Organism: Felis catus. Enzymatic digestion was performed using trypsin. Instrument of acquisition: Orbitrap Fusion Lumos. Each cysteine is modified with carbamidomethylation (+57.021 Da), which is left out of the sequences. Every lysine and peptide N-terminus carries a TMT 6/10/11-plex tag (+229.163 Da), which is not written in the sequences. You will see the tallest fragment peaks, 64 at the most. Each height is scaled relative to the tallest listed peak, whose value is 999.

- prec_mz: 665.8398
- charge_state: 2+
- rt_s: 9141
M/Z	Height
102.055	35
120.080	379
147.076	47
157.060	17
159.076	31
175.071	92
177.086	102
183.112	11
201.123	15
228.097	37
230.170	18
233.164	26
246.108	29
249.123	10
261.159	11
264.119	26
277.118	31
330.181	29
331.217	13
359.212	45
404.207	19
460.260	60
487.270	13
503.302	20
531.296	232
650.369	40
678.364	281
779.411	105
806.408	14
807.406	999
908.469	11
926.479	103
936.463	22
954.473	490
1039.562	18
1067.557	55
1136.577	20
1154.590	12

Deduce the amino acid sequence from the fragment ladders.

For precursor m/z 665.8398 and charge 2+: neutral mass 1329.665 Da.

Reading the b ions from the N-terminus, with a proton (1.007) as the start:
b1 359.212: +358.205 = E with the terminal +229.16
b2 460.260: +101.048 = T
b3 531.296: +71.036 = A
b4 678.364: +147.068 = F
b5 807.406: +129.042 = E
b6 954.473: +147.067 = F
b7 1067.557: +113.084 = L/I
b8 1154.590: +87.033 = S
The whole peptide (MH+ - H2O) lies 158.07 above the last b ion, matching a gap, perhaps A + S, or G + T

Combined: ETAFEFLS[158.07 Da]. These steps give only the mass of each gap. L is written for L/I.

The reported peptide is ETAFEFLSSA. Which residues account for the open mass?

Gap 158.07 -> SA (158.069)
Calculated mass 1329.666 Da; observed 1329.665 Da.

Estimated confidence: firm, 99%
Identified fragments:
imm(E) 102.055
imm(F) 120.080
SS-CO internal 147.076
SS-H2O internal 157.060
y2-H2O 159.076
SS internal 175.071
y2 177.086
LS-H2O internal 183.112
LS internal 201.123
tag ion 230.170
FL-CO internal 233.164
y3-H2O 246.108
FE-CO internal 249.123
FL internal 261.159
y3 264.119
FE internal 277.118
a1 331.217
b1 359.212
b2 460.260
a3 503.302
b3 531.296
a4 650.369
b4 678.364
a5 779.411
b5 807.406
a6 926.479
b6-H2O 936.463
b6 954.473
a7 1039.562
b7 1067.557
b8-H2O 1136.577
b8 1154.590